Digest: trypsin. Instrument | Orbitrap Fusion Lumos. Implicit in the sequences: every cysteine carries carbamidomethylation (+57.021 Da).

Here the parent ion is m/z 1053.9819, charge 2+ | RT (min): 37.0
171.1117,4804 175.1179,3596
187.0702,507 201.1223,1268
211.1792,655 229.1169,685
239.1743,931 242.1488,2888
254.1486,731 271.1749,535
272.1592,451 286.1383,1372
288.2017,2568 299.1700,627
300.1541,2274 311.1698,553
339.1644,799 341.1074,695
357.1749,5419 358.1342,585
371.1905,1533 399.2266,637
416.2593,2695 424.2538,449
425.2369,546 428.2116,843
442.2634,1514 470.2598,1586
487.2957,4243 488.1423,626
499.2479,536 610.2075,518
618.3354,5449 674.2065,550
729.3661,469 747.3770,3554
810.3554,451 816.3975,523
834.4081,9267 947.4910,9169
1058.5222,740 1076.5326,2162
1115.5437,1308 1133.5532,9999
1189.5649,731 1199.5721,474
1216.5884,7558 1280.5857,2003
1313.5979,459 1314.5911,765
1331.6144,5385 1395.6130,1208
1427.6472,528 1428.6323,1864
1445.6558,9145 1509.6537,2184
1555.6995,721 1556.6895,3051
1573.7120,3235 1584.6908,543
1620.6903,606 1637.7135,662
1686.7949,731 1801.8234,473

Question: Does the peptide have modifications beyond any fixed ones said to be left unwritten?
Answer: Yes. The peptide carries the following: oxidation on M9.

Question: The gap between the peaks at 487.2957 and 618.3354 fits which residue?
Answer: The two peaks differ by 131.0397; this matches methionine (M), residue mass 131.0405.

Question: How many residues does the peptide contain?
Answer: A total of 19 residues.

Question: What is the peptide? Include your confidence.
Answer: AVADLQNDM(+15.99)GELSEMAQIR
Probability: 99%

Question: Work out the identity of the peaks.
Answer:
ion	m/z
y10	1133.55
y7	834.41
y8	947.49
y13-CH4SO	1445.66
y11-CH4SO	1216.59
y5	618.34
b4	357.17
y12-CH4SO	1331.61
b2	171.11
y4	487.30
y1	175.12
y6	747.38
y14-CH4SO	1573.71
b15-CH4SO	1556.69
b3	242.15
y3	416.26
y2	288.20
int(ADL)	300.15
y13	1509.65
y9	1076.53
y11	1280.59
b5	470.26
a5	442.26
int(VAD)	286.14
y10-H2O	1115.54
int(LS)	201.12
y12	1395.61
int(ADLQ)	428.21
b4-H2O	339.16
y9-H2O	1058.52
y15-CH4SO	1686.79
int(DL)	229.12
y14	1637.71
b15	1620.69
int(QND)	358.13
y2-NH3	271.17
y7-H2O	816.40
int(AD)	187.07
y16-CH4SO	1801.82
y6-H2O	729.37
b8-NH3	810.36

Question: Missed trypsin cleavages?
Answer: Zero.